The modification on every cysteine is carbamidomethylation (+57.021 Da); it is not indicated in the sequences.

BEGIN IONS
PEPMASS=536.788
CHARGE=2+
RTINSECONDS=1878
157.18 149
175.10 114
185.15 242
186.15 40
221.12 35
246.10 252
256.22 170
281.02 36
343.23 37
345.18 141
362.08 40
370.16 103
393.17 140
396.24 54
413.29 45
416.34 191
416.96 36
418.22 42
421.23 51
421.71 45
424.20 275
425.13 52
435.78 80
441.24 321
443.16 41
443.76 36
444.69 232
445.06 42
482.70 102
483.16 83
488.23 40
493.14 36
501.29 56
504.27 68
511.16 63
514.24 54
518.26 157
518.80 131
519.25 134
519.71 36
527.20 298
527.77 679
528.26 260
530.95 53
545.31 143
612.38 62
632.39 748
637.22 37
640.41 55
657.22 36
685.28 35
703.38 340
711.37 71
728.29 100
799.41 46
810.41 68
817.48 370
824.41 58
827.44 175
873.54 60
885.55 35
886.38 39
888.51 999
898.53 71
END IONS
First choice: AIANASEAVAR, probability 0.99
Modified residues: none | Monoisotopic mass: 1071.5673 Da | Bonds covered: 10 of 10 | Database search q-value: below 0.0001 | Protein match: Kinesin motor domain-containing protein (AB1Y20_011927, A0AB34IPV4) | Observed mass: 1071.561 Da | Order not shown by the fragments: none
Marked peaks: y1 = 175.10, y2 = 246.10, y3 = 345.18, y4 = 416.34, y5 = 545.31, y6 = 632.39, y7 = 703.38, y8 = 817.48, y9 = 888.51, y9++ = 444.69, y10++ = 501.29, b2 = 185.15, b3 = 256.22, b4 = 370.16, b5 = 441.24, b8 = 728.29, b9 = 827.44, b10 = 898.53, y7-H2O = 685.28, y9-H2O++ = 435.78, b5-NH3 = 424.20, b6-NH3 = 511.16, b8-NH3 = 711.37, b9-NH3 = 810.41, a2 = 157.18, a5 = 413.29, parent-H2O++ = 527.77, b5-NH3 M+1 = 425.13

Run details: Sample origin: Prymnesium parvum. Experimental condition: strain: 12B1; material: lyophilized cell pellet; extract: tryptic peptides (urea/SDS lysate). Peptides were produced with trypsin as the protease. The spectra come from Orbitrap Fusion, and fragmentation was by CID. Fragment masses are of low resolution, good to about 0.5 m/z.